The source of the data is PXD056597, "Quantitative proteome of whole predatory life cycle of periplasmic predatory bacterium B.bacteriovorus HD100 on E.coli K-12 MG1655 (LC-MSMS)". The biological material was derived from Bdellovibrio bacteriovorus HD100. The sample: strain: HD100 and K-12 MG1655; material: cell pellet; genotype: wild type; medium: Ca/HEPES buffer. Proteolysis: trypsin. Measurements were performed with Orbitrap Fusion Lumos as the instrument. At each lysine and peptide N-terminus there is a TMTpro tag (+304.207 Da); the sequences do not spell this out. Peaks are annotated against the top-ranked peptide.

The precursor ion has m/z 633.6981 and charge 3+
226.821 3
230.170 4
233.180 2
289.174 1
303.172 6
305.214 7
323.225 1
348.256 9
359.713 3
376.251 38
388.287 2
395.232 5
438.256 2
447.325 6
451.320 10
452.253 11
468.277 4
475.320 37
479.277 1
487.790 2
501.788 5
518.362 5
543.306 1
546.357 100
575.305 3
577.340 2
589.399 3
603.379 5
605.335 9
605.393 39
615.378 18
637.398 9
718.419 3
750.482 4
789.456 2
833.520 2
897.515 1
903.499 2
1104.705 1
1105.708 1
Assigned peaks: y1 +K (451.320) | y2 +W (637.398) | y3 +L (750.482) | y4 +M(ox) (897.515) | b1 +Y (468.277) | b2 +H (605.335) | b2^2 (303.172) | b3 +I (718.419) | b3^2 (359.713) | b4 +A (789.456) | b4^2 (395.232) | b5 +N (903.499) | b5^2 (452.253) | b6^2 +V (501.788) | b7^2 +M(ox) (575.305) | y4-64 (833.520) | a2 (577.340) | cleaved tag (305.214)
Ranking: {"YHIANVM(ox)LWK": "favoured", "YHIANVM(ox)IWK": "outside chance"}
The sequence fits with Ile and with Leu.